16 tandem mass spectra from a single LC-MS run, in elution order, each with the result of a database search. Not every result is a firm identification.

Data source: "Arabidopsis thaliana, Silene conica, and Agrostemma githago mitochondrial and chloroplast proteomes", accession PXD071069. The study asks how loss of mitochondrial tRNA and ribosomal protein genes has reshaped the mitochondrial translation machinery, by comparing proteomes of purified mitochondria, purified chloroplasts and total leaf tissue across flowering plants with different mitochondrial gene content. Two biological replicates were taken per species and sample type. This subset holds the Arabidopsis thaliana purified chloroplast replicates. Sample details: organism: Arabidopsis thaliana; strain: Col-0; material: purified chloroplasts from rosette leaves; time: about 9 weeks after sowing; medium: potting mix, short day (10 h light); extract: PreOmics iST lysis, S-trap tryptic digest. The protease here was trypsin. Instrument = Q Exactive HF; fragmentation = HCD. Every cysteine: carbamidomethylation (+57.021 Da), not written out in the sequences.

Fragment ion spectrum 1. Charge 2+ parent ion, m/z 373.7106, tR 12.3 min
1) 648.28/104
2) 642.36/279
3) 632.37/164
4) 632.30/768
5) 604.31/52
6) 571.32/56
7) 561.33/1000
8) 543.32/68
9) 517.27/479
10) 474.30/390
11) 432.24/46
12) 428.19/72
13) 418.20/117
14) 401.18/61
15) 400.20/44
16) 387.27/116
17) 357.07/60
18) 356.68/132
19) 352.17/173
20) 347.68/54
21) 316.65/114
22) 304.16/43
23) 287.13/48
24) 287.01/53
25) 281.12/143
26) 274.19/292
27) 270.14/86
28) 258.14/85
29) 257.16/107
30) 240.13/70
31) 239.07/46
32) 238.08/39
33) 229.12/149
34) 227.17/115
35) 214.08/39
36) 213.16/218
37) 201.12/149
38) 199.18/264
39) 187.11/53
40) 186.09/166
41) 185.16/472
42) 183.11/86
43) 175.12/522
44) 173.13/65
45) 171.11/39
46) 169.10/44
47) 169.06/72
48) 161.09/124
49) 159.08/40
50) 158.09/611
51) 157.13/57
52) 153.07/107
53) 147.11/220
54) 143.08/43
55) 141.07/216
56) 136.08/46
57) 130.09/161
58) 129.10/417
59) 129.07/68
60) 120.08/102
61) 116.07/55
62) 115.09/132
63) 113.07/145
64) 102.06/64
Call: NASSIVR (0.99)
Precursor mass error: -2.1 ppm; Neutral mass: 745.407 Da; Stretches of unproven order: none
Fragment ions:
  561.33 y5
  158.09 a2
  175.12 y1
  474.30 y4
  274.19 y2
  186.09 b2
  632.37 y6
  387.27 y3
  257.16 y2-NH3
  169.06 b2-NH3
  543.32 y5-H2O

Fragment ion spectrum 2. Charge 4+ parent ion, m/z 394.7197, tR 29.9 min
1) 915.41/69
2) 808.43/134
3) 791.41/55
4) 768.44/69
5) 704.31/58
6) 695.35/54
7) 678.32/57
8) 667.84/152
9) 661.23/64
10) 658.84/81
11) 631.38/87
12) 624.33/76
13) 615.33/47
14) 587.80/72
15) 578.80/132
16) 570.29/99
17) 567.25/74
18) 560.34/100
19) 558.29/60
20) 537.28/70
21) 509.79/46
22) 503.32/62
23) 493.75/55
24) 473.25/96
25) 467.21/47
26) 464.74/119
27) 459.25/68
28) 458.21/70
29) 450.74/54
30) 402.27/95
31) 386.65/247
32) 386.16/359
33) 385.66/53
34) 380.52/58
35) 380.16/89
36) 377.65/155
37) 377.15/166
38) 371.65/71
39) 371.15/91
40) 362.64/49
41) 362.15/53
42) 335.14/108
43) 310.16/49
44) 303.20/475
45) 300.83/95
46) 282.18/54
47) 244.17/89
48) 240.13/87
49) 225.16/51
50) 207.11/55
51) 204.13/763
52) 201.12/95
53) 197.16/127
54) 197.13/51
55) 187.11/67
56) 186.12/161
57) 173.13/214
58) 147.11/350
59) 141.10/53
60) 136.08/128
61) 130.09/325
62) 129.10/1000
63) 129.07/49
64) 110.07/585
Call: KLSEANQQNRFLK (0.99)
Precursor mass error: -2.0 ppm; Neutral mass: 1574.850 Da; Stretches of unproven order: K1-L2, E4-R10
Fragment ions:
  129.10 y1-H2O
  204.13 y3++
  147.11 y1
  130.09 y1-NH3
  667.84 y11++
  658.84 b11++
  624.33 y10++
  225.16 b2-NH3
  615.33 y10-H2O++

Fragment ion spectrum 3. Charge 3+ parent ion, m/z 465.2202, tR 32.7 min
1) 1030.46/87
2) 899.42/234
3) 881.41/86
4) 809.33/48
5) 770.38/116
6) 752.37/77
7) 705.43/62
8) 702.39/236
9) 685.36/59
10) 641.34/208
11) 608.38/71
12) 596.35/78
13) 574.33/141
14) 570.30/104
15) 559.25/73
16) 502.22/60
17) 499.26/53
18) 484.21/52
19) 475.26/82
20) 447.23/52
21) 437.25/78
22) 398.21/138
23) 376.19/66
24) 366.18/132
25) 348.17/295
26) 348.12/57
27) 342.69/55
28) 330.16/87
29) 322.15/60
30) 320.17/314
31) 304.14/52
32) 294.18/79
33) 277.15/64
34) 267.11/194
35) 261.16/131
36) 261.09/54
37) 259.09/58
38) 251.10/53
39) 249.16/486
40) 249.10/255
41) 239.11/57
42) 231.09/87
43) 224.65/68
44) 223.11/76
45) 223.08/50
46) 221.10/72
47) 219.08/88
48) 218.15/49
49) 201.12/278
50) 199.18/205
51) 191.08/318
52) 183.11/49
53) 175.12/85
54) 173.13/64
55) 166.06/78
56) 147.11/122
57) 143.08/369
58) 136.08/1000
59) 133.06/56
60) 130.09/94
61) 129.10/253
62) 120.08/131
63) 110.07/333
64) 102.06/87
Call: LYSMEEAATHNK (0.99)
Precursor mass error: +3.2 ppm; Neutral mass: 1392.639 Da; Stretches of unproven order: L1-Y2
Fragment ions:
  136.08 imm. Y
  249.16 a2
  110.07 imm. H
  129.10 y1-H2O
  899.42 y8
  641.34 y6
  398.21 y3
  261.16 y2
  147.11 y1
  770.38 y7
  570.30 y5
  130.09 y1-NH3
  1030.46 y9
  102.06 imm. E
  881.41 y8-H2O
  752.37 y7-H2O
  559.25 y10++
  277.15 b2
  348.12 int(SME)
  499.26 y4

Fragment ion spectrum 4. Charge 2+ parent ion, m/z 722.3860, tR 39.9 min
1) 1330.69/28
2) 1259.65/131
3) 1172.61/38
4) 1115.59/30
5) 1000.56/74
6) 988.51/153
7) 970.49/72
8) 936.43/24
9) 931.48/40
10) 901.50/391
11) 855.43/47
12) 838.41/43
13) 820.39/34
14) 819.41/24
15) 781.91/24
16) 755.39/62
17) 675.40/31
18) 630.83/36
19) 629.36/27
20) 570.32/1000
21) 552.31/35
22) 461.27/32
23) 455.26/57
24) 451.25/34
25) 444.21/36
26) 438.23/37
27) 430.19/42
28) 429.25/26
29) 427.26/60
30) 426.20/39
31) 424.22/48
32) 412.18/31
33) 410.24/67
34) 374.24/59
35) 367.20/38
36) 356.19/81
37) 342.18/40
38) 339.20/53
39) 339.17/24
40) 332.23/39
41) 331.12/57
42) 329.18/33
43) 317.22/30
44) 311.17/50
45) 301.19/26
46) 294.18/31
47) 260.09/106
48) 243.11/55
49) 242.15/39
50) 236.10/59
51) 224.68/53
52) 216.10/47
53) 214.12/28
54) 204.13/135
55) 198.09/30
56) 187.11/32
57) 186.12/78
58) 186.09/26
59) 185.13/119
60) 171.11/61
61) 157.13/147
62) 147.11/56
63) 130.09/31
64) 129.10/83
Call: IASGDVPETIEGKK (0.95)
Precursor mass error: -2.9 ppm; Neutral mass: 1442.757 Da; Stretches of unproven order: P7-E8, T9-I10, G12-K13
Fragment ions:
  901.50 y8
  157.13 a2
  1259.65 y12
  185.13 b2
  260.09 int(SGD)
  129.10 y1-H2O
  1000.56 y9
  331.12 int(ASGD)
  147.11 y1
  311.17 b4-H2O
  216.10 int(ASG)
  332.23 y3
  426.20 b5-H2O
  1172.61 y11
  444.21 b5
  451.25 y8++
  329.18 b4
  461.27 y4
  675.40 y6
  130.09 y1-NH3
  198.09 int(ASG-H2O)
  1115.59 y10
  1330.69 y13
  301.19 a4

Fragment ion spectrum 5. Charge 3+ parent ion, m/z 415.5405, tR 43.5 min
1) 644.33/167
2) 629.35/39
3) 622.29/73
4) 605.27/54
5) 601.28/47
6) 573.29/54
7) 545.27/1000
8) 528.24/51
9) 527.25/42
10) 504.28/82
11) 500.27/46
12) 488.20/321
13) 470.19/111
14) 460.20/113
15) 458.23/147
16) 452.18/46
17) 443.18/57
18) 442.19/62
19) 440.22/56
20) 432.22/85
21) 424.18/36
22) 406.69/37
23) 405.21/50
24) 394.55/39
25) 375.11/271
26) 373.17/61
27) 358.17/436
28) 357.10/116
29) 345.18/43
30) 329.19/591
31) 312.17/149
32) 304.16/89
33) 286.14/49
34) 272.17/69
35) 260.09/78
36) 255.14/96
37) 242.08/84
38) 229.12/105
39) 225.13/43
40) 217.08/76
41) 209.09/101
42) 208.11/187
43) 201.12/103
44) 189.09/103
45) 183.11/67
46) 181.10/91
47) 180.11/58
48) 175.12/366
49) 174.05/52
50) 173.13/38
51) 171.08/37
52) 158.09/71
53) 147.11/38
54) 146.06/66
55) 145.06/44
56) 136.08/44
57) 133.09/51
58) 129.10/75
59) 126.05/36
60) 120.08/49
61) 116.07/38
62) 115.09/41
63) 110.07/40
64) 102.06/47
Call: IDGSDIVSEGPR (0.99)
Precursor mass error: -3.8 ppm; Neutral mass: 1243.600 Da; Stretches of unproven order: I1-D2
Fragment ions:
  545.27 y5
  329.19 y3
  175.12 y1
  488.20 b5
  375.11 int(DGSD)
  644.33 y6
  312.17 y3-NH3
  458.23 y4
  460.20 a5
  470.19 b5-H2O
  229.12 b2
  201.12 a2
  189.09 int(SE-CO)
  255.14 y2-NH3
  242.08 int(DGS-H2O)
  260.09 int(DGS)
  217.08 int(SE)
  158.09 y1-NH3
  272.17 y2
  373.17 b4
  440.22 y4-H2O
  573.29 a6
  528.24 y5-NH3
  286.14 b3
  601.28 b6
  102.06 imm. E
  145.06 int(GS)
  345.18 a4
  527.25 y5-H2O

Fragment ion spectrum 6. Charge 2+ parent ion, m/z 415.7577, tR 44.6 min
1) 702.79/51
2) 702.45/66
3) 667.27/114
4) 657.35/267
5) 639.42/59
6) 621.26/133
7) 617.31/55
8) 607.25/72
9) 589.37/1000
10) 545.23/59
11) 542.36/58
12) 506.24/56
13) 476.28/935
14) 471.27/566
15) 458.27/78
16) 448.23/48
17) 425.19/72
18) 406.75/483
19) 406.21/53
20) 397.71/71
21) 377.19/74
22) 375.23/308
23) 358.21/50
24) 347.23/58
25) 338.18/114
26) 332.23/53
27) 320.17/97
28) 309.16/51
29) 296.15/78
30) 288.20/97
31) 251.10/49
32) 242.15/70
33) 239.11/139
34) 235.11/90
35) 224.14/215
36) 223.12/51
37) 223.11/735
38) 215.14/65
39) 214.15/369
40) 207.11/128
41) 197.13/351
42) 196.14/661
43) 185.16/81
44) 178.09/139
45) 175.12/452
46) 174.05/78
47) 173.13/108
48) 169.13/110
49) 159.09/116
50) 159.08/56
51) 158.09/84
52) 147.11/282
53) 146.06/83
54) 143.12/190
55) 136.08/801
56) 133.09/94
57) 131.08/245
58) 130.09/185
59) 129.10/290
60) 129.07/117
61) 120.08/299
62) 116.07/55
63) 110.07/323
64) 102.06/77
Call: QIITSLR (0.99)
Precursor mass error: -1.6 ppm; Neutral mass: 829.501 Da; Stretches of unproven order: none
Fragment ions:
  589.37 y5
  476.28 y4
  406.75 parent-H2O++
  175.12 y1
  214.15 a2
  375.23 y3
  224.14 b2-H2O
  288.20 y2
  158.09 y1-NH3
  242.15 b2
  702.45 y6
  358.21 y3-NH3

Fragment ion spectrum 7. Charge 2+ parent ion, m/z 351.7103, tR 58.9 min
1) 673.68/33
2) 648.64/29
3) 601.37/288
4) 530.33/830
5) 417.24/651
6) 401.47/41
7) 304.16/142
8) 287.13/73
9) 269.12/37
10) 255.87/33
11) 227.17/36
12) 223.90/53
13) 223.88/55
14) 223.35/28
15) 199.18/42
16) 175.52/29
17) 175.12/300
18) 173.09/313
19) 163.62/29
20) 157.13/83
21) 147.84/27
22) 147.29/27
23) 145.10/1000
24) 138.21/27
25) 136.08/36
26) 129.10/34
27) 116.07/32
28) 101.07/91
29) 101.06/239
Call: TATGPKK (0.90)
Precursor mass error: -1.6 ppm; Neutral mass: 701.406 Da; Stretches of unproven order: T3-K7
Fragment ions:
  145.10 a2
  530.33 y5
  173.09 b2
  601.37 y6
  129.10 y1-H2O

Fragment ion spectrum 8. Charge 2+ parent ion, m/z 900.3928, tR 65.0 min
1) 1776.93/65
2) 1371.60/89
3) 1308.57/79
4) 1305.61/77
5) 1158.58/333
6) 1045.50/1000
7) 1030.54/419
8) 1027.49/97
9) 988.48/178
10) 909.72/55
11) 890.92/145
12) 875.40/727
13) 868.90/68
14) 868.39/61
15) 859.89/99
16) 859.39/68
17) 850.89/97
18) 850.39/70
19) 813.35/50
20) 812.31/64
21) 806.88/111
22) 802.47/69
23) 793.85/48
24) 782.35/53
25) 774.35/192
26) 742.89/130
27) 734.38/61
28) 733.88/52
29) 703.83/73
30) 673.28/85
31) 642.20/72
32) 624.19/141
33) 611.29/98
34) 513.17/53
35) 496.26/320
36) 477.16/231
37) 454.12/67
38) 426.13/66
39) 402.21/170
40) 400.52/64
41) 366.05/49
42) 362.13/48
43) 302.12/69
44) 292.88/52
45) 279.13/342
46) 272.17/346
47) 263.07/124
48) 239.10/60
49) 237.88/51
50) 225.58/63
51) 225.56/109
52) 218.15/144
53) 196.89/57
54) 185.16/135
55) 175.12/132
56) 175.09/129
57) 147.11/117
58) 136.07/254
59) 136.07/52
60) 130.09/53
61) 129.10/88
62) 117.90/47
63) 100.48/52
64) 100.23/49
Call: ESYDM(ox)LGITYDSHPR (0.90)
Precursor mass error: -6.8 ppm; Neutral mass: 1798.771 Da; Stretches of unproven order: E1-D4, S12-H13
Fragment ions:
  1045.50 y9
  875.40 y7
  272.17 y2
  1158.58 y10
  496.26 y4
  136.07 imm. Y
  477.16 b4-H2O
  774.35 y6
  988.48 y8
  624.19 b5-H2O
  175.12 y1
  263.07 int(DM(ox))
  611.29 y5
  1027.49 y9-H2O
  1305.61 y11
  642.20 b5
  426.13 int(YDM(ox))
  812.31 b7
  813.35 b14++
  362.13 b3-H2O

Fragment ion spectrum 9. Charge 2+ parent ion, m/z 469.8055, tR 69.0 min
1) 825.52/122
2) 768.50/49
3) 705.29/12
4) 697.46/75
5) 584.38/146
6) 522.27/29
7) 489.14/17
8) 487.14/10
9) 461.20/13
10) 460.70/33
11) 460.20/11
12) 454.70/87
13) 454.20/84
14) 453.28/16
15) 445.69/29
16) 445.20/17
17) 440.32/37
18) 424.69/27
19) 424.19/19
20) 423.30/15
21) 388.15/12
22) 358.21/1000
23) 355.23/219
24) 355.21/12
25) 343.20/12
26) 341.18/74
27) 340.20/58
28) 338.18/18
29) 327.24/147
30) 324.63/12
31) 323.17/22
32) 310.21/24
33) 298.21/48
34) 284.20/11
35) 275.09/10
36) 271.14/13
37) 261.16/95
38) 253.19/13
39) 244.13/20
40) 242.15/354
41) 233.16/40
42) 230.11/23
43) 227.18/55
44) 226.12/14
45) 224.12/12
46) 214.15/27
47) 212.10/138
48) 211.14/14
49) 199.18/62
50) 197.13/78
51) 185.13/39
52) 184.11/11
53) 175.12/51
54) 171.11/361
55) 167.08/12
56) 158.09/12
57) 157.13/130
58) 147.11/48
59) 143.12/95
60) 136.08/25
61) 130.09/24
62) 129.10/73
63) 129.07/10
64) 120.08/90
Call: LGAIIIPNK (0.99)
Precursor mass error: +0.4 ppm; Neutral mass: 937.596 Da; Stretches of unproven order: none
Fragment ions:
  358.21 y3
  171.11 b2
  242.15 b3
  355.23 b4
  327.24 a4
  584.38 y5
  212.10 int(PN)
  157.13 int(AI-CO)
  825.52 y8
  143.12 a2
  261.16 y2
  697.46 y6
  341.18 y3-NH3
  129.10 y1-H2O
  199.18 int(II-CO)
  340.20 y3-H2O
  227.18 int(II)
  768.50 y7
  298.21 int(AII)
  147.11 y1
  185.13 int(AI)
  214.15 a3
  130.09 y1-NH3
  244.13 y2-NH3
  453.28 y4-H2O
  211.14 int(IP)
  184.11 int(PN-CO)
  129.07 int(GA)

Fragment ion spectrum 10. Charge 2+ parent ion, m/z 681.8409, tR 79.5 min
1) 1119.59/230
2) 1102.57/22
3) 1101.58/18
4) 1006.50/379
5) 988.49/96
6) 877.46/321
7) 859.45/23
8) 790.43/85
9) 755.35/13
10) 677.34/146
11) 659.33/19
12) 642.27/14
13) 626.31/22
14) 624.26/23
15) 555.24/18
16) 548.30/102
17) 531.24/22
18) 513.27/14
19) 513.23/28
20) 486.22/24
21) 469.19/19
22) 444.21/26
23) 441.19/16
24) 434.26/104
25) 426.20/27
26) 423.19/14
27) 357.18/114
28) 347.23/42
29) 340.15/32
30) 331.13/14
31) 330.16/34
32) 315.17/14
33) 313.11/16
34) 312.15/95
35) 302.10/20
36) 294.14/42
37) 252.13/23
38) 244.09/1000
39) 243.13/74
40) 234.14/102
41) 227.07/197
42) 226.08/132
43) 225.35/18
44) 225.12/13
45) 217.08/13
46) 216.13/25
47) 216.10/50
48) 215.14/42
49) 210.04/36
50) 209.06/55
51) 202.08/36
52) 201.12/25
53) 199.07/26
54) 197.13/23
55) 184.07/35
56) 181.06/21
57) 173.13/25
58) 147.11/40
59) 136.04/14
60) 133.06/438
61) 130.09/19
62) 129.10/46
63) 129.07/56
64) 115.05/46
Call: DQIESLENSLSK (0.99)
Precursor mass error: -0.1 ppm; Neutral mass: 1361.667 Da; Stretches of unproven order: D1-Q2
Fragment ions:
  244.09 b2
  1006.50 y9
  877.46 y8
  1119.59 y10
  227.07 b2-NH3
  677.34 y6
  226.08 b2-H2O
  357.18 b3
  434.26 y4
  234.14 y2
  548.30 y5
  988.49 y9-H2O
  312.15 int(IES-H2O)
  790.43 y7
  243.13 int(IE)
  216.10 a2
  129.10 y1-H2O
  215.14 int(IE-CO)
  347.23 y3
  147.11 y1
  202.08 int(NS)
  184.07 int(NS-H2O)
  330.16 int(IES)
  340.15 b3-NH3
  199.07 int(ES-H2O)
  444.21 int(SLEN)
  201.12 int(SL)
  173.13 int(SL-CO)
  216.13 y2-H2O
  486.22 b4
  859.45 y8-H2O
  1102.57 y10-NH3
  659.33 y6-H2O
  469.19 b4-NH3
  130.09 y1-NH3
  1101.58 y10-H2O
  555.24 b5-H2O
  313.11 int(ENS-H2O)
  315.17 int(NSL)
  331.13 int(ENS)
  225.12 int(IE-H2O)
  217.08 int(ES)

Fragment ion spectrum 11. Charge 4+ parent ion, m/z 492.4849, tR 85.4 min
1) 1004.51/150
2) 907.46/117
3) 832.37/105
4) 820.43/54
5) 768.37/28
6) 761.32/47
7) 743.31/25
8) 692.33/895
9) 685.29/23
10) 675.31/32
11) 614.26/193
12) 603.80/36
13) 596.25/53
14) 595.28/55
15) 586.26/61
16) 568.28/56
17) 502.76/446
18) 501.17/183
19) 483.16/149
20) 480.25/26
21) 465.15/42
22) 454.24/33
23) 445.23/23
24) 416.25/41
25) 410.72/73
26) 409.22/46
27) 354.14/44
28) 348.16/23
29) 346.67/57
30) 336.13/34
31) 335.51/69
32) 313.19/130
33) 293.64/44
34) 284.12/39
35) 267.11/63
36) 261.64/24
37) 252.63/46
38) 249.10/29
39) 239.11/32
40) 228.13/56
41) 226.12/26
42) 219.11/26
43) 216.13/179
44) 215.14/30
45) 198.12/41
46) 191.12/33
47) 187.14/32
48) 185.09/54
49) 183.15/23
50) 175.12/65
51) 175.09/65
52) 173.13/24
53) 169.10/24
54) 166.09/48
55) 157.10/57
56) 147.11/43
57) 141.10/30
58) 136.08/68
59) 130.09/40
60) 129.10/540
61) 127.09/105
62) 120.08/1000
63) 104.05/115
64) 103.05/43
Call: EHSM(ox)IFAMPSKPGEFSR (0.99)
Precursor mass error: +1.4 ppm; Neutral mass: 1965.910 Da; Stretches of unproven order: E1-H2, G13-E14, F15-S16
Fragment ions:
  120.08 imm. F
  692.33 y6
  502.76 y9++
  614.26 b5
  501.17 b4
  216.13 int(SK)
  1004.51 y9
  483.16 b4-H2O
  313.19 int(PSK)
  907.46 y8
  104.05 imm. M
  832.37 b7
  410.72 y7++
  335.51 y9+++
  175.12 y1
  267.11 b2
  586.26 a5
  346.67 y6++
  157.10 int(PS-CO)
  568.28 y10++
  595.28 y5
  185.09 int(PS)
  820.43 y7
  596.25 b5-H2O
  761.32 b6
  409.22 y3
  354.14 b3
  198.12 int(SK-H2O)
  284.12 int(PGE)
  603.80 y11++
  336.13 b3-H2O
  191.12 int(FA-CO)
  454.24 y8++
  675.31 y6-NH3
  249.10 b2-H2O
  768.37 b7-CH4SO
  219.11 int(FA)
  743.31 b6-H2O
  348.16 int(SM(ox)I)
  445.23 y8-H2O++

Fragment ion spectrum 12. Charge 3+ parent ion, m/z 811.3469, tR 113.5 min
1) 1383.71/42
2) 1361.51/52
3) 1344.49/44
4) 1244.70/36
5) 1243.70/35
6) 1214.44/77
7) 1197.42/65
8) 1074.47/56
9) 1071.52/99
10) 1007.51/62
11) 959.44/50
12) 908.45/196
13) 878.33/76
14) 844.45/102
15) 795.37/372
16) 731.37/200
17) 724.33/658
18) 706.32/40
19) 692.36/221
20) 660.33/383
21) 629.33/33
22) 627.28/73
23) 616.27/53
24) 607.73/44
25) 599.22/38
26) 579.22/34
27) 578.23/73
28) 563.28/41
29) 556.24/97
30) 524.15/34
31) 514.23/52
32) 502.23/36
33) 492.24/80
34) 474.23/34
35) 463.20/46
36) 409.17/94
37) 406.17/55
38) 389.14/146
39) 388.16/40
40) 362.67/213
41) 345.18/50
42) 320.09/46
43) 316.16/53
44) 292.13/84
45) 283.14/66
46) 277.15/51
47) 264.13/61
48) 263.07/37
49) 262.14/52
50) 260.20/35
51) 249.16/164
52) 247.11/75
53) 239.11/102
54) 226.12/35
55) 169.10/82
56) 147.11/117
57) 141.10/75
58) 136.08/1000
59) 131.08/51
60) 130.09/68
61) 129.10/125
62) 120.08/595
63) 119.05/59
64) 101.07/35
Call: RCM(ox)IFDCQMHEKYEPESR (0.40); or PMVESQNSSSSCSDKDSSVSADK (0.10)
Different peptides fit this precursor.
Neutral mass: 2431.019 Da
Fragment ions for the leading candidate:
  136.08 imm. Y
  724.33 b5
  120.08 imm. F
  660.33 b5-CH4SO
  362.67 b5++
  908.45 y7
  706.32 b5-H2O
  101.07 imm. Q

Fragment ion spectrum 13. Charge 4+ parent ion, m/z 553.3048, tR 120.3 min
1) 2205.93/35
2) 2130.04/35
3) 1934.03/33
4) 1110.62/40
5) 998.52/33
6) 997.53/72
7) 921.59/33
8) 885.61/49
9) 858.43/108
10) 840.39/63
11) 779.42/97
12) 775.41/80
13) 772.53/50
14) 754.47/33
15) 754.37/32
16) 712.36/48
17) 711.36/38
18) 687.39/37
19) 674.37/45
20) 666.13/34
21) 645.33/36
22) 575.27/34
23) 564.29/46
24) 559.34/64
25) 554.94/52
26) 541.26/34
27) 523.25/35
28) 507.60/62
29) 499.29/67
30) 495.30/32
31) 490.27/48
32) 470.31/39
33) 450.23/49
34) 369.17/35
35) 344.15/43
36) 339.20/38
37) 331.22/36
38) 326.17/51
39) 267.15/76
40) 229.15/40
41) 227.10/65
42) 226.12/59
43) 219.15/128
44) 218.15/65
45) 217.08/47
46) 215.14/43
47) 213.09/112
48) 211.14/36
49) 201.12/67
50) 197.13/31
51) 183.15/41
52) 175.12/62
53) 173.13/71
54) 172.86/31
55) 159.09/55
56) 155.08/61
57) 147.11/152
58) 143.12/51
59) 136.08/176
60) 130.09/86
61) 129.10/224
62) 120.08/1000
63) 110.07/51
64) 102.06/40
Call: KKFETLSYLPDLTDVELAK (0.90)
Precursor mass error: +0.9 ppm; Neutral mass: 2209.190 Da; Stretches of unproven order: F3-Y8, P10-L12, V15-L17
Fragment ions:
  120.08 imm. F
  129.10 b2++
  136.08 imm. Y
  147.11 y1
  213.09 int(PD)
  130.09 y1-NH3
  775.41 y7
  997.53 b8
  201.12 y2-NH3
  218.15 y2
  559.34 y5
  326.17 int(LPD)
  490.27 b8-H2O++
  217.08 int(TD)
  674.37 y6
  215.14 int(TL)
  344.15 int(DVE)
  183.15 int(LP-CO)
  102.06 imm. E
  1110.62 b9
  211.14 int(LP)
  197.13 int(TL-H2O)

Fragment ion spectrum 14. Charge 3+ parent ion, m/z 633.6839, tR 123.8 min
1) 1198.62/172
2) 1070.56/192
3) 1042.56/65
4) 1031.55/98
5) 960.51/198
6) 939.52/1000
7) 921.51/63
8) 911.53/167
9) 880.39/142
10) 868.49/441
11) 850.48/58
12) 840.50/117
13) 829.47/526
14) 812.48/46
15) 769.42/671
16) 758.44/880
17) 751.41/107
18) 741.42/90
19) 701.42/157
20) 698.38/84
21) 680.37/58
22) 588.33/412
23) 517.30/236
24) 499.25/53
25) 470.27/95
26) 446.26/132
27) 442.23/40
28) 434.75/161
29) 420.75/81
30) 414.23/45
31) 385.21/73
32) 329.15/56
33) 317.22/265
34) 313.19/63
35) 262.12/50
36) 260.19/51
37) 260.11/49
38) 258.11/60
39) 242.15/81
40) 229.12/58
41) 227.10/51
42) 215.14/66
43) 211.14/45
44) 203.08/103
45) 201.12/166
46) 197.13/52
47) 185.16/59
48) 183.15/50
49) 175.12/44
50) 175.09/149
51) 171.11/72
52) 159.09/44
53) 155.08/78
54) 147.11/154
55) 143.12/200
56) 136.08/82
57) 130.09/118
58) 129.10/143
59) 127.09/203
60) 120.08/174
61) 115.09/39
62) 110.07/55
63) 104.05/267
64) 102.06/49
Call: ELDRLAAVAMAGLAAEGLK (0.99)
Precursor mass error: +0.2 ppm; Neutral mass: 1898.030 Da; Stretches of unproven order: E1-A6
Fragment ions:
  939.52 b9
  758.44 y8
  769.42 b7
  829.47 y9
  868.49 b8
  588.33 y6
  104.05 imm. M
  317.22 y3
  517.30 y5
  143.12 int(AV-CO)
  960.51 y10
  1070.56 b10
  1198.62 b12
  911.53 a9
  201.12 int(LD-CO)
  434.75 b8++
  701.42 y7
  147.11 y1
  175.09 int(AM-CO)
  129.10 y1-H2O
  446.26 y4
  130.09 y1-NH3
  751.41 b7-H2O
  203.08 int(AM)
  1031.55 y11
  470.27 b9++
  741.42 a7
  698.38 b6
  242.15 int(AAV)
  385.21 b7++
  171.11 int(AV)
  215.14 a2
  921.51 b9-H2O
  313.19 int(AAVA)
  258.11 int(AEG)
  850.48 b8-H2O
  229.12 int(LD)
  680.37 b6-H2O
  329.15 int(AAEG)
  260.19 y2
  260.11 int(MAG)
  102.06 a1

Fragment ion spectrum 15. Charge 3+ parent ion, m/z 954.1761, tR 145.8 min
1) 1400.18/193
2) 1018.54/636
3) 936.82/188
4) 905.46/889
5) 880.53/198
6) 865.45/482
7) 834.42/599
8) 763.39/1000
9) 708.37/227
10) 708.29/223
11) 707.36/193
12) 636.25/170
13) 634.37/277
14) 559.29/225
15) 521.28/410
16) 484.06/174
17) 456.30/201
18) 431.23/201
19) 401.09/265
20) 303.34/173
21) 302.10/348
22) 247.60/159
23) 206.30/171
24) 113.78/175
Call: NHGLVLPDANIDATLNALLAAGFGAAGQR (0.90)
Precursor mass error: +2.6 ppm; Neutral mass: 2859.506 Da; Stretches of unproven order: N1-V5, P7-A17, G22-F23, G24-A25, A26-R29
Fragment ions:
  763.39 y8
  905.46 y10
  1018.54 y11
  834.42 y9
  865.45 b17++
  521.28 b5
  634.37 b6
  559.29 y6
  431.23 y4
  707.36 b14-H2O++

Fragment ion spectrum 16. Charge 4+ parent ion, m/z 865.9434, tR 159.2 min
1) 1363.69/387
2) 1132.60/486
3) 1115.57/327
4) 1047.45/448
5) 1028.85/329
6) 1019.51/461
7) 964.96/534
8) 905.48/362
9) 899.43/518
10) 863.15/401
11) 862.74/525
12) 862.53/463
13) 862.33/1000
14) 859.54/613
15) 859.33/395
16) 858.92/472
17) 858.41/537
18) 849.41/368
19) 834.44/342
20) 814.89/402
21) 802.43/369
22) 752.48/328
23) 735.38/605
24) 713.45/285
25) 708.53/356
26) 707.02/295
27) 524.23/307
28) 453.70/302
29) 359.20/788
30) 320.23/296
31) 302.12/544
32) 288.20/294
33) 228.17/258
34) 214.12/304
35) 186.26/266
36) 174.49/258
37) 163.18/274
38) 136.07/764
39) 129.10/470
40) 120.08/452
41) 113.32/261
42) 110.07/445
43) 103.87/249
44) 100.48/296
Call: RSAEYMTHAPLGSLNSVGGVATEINAVNYVSPR (0.90)
Precursor mass error: +6.9 ppm; Neutral mass: 3459.744 Da; Stretches of unproven order: R1-A9, P10-N15, V17-G19, V20-E23, I24-N25, N28-V30, S31-R33
Fragment ions:
  359.20 y3
  136.07 imm. Y
  735.38 y6
  858.41 b16++
  964.96 b19++
  899.43 b17-NH3++
  1132.60 y10
  1047.45 b9
  110.07 imm. H
  814.89 b15++
  1363.69 b27++
  849.41 b16-H2O++
  905.48 y8
  834.44 y7
  1115.57 y10-NH3
  524.23 b9++
  214.12 int(VN)